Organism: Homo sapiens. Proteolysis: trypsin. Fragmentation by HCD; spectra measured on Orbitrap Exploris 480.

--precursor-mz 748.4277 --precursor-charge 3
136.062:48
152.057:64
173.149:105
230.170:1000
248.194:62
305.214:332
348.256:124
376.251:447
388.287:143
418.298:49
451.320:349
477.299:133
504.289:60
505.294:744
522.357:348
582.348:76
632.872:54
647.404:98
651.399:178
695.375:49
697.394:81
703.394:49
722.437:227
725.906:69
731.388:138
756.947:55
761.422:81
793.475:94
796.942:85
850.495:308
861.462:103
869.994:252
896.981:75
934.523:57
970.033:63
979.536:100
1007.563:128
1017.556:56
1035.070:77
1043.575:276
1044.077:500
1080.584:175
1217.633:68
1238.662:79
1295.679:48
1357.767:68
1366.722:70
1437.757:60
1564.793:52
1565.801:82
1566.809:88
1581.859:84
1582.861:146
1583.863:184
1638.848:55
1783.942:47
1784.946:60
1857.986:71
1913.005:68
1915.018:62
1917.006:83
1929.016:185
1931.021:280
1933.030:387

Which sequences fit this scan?
[+304.2071]-AEPEK[+304.2071]TEGAAEAK[+304.2071]
P(correct): 99%
Alternatives: none in contention

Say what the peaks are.
305.214  whole tag
348.256  a(1)
376.251  b(1)
451.320  y(1)
477.299  a(2)
505.294  b(2)
522.357  y(2)
582.348  b(5)++
632.872  b(6)++
651.399  y(3)
697.394  b(7)++
703.394  a(4)
722.437  y(4)
725.906  b(8)++
731.388  b(4)
756.947  y(9)++
761.422  b(9)++
793.475  y(5)
796.942  b(10)++
850.495  y(6)
861.462  b(11)++
869.994  y(11)++
896.981  b(12)++
934.523  y(12)++
979.536  y(7)
1080.584  y(8)